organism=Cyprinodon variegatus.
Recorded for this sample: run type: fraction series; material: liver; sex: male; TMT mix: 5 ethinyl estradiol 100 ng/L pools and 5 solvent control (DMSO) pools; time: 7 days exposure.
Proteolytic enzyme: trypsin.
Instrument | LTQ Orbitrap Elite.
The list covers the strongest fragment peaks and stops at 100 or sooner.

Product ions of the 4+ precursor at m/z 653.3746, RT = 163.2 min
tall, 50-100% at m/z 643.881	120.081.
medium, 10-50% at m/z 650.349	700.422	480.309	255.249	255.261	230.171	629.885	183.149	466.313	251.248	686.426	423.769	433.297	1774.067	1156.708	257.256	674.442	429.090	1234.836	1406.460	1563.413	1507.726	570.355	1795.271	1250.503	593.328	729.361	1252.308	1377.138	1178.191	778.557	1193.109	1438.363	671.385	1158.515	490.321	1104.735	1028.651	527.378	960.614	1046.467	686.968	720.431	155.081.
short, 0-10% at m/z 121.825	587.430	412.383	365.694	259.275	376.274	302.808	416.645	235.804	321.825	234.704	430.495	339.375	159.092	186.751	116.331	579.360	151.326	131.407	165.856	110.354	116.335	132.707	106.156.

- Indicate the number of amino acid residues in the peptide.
  17 residues.

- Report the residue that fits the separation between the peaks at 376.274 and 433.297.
  With a residue mass of 57.021, glycine (G) matches the gap of 57.023.

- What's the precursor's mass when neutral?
  The value is 2609.469 Da, the product of (m/z − 1.00728) and 4.

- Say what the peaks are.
  120.081  imm(F)
230.171  tag ion
376.274  y1
423.769  b3²⁺
433.297  y2
480.309  b4²⁺
570.355  b6-H2O²⁺
579.360  b6²⁺
587.430  b1
593.328  y3
643.881  b7²⁺
650.349  y4
700.422  b8²⁺

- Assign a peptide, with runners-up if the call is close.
  [TMT6plex]-K[TMT6plex]VC[Carbamidomethyl]LPTELFFGPLGC[Carbamidomethyl]GK[TMT6plex]
Match probability: 99%

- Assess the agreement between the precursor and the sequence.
  A theoretical m/z of 653.3743 puts the error at +0.4 ppm.

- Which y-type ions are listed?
  y1, y2, y3 and y4.

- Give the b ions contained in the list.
  b1, b3, b4, b6, b7 and b8.

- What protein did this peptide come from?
  Uncharacterized protein (A0A3Q2E5J8), residues 40 to 56.